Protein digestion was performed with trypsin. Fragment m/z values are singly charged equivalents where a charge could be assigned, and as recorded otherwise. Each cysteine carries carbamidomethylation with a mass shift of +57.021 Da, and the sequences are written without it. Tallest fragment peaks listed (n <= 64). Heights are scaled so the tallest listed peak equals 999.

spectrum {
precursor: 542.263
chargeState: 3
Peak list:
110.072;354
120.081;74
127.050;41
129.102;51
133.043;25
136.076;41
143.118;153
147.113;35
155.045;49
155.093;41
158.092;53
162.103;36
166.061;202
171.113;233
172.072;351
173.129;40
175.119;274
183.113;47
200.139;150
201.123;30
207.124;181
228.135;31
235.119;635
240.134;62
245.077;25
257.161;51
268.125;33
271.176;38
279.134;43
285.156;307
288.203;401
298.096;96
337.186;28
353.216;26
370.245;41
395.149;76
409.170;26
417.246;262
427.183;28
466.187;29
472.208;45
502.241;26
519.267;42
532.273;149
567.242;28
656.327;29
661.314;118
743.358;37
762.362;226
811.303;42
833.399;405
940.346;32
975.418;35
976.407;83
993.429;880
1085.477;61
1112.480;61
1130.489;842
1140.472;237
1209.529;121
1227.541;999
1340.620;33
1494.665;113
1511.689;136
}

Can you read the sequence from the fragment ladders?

The precursor, m/z 542.263 with charge state 3+, has neutral mass 1623.767 Da.

Take water plus a proton (19.018) as the start and read the y series from the C-terminus:
y1 175.119: +156.101 = R
y2 288.203: +113.084 = L/I
y3 417.246: +129.043 = E
y4 532.273: +115.027 = D
y5 661.314: +129.041 = E
y6 762.362: +101.048 = T
y7 833.399: +71.037 = A
y8 993.429: +160.030 = C(+57.02)
y9 1130.489: +137.060 = H
y10 1227.541: +97.052 = P
y11 1340.620: +113.079 = L/I
y13 1511.689: +171.069 = a mass that would fit G + N
Intact peptide (MH+) less the final y ion: 113.09 = L/I

b ladder, starting at 1.007 for a proton, read from the N-terminus:
b2 171.113: +170.106 = a mass that would fit A + V, or G + L/I
b3 285.156: +114.043 = N

Given the precursor mass, the b ion at 171.113 and the y ion at 1511.689 break bonds that are 57.02 apart: G

The matching sequence is LGNLPHCATEDELR, which has a calculated mass of 1623.768 Da. Telling L from I takes more than these masses.

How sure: high, 99%
Assignments: 110.072 H immonium, 133.043 C(cam) immonium, 143.118 a2, 158.092 y1-NH3, 171.113 b2, 172.072 internal-GN, 175.119 y1, 200.139 internal-NL-CO, 207.124 internal-PH-CO, 228.135 internal-NL, 235.119 internal-PH, 245.077 internal-ED, 257.161 a3, 271.176 y2-NH3, 285.156 b3, 288.203 y2, 298.096 internal-HC, 395.149 internal-PHC, 417.246 y3, 466.187 internal-PHCA, 532.273 y4, 661.314 y5, 762.362 y6, 833.399 y7, 975.418 y8-H2O, 976.407 y8-NH3, 993.429 y8, 1112.480 y9-H2O, 1130.489 y9, 1209.529 y10-H2O, 1227.541 y10, 1340.620 y11, 1494.665 y13-NH3, 1511.689 y13